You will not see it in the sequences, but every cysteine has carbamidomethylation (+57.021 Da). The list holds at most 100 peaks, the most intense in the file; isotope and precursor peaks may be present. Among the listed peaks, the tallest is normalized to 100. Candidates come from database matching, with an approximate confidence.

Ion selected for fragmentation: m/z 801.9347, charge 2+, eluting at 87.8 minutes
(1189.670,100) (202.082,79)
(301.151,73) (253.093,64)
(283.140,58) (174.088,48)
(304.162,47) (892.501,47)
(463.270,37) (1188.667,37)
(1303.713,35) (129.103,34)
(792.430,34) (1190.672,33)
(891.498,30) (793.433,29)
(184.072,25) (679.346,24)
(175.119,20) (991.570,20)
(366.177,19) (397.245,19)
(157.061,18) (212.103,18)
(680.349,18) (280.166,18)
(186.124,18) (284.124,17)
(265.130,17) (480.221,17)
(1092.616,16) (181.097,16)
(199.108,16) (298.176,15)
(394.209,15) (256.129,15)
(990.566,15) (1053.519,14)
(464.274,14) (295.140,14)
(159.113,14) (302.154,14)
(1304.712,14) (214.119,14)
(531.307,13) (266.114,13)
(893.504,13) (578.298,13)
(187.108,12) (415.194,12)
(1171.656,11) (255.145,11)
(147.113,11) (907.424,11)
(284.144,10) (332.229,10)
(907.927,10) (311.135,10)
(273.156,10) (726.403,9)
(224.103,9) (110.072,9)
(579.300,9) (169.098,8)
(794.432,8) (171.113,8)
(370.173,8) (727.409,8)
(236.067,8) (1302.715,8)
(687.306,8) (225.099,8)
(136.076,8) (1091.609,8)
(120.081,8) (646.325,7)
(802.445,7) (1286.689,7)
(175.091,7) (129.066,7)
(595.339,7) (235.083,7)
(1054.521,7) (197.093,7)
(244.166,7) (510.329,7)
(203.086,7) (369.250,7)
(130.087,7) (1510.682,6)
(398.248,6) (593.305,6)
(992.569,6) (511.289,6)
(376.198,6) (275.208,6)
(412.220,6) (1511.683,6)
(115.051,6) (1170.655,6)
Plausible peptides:
1) NSVNPTVVLTDMGKK: 99%
Precursor mass error: +6.3 ppm | Matched intensity: 46% | Protein's organism: Mus musculus | Neutral mass: 1601.855 Da | Peptide ends: one end was not made by the enzyme | Residues the ladder does not order: N1-S2
Peak labels: {"147.11": "y1", "275.21": "y2", "332.23": "y3", "463.27": "y4", "578.30": "y5", "679.35": "y6", "792.43": "y7", "891.50": "y8", "990.57": "y9", "1091.61": "y10", "1188.67": "y11", "1302.72": "y12", "202.08": "b2", "301.15": "b3", "415.19": "b4", "129.10": "y1-18", "130.09": "y1-17", "1170.66": "y11-18", "184.07": "b2-18", "283.14": "b3-18", "284.12": "b3-17", "174.09": "a2", "273.16": "a3", "280.17": "int PTV-18", "298.18": "int PTV", "397.25": "int PTVV", "412.22": "int VNPT", "510.33": "int PTVVL", "175.09": "a2 M+1", "203.09": "b2 M+1", "284.14": "b3-18 M+1", "302.15": "b3 M+1", "398.25": "int PTVV M+1", "464.27": "y4 M+1", "579.30": "y5 M+1", "680.35": "y6 M+1", "793.43": "y7 M+1", "794.43": "y7 M+2"}

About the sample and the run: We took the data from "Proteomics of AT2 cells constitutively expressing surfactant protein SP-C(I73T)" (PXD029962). In terms of species, the sample is from Mus musculus. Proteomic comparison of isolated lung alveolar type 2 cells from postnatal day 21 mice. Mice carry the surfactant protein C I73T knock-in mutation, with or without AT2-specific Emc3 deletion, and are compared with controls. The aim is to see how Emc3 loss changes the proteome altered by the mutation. Recorded for this sample: strain: C57BL/6J; material: isolated lung alveolar type 2 cells; genotype: wild type (WT/CreERT). Protein digestion was performed with trypsin. Fragment spectra were generated by HCD and measured on Q Exactive HF.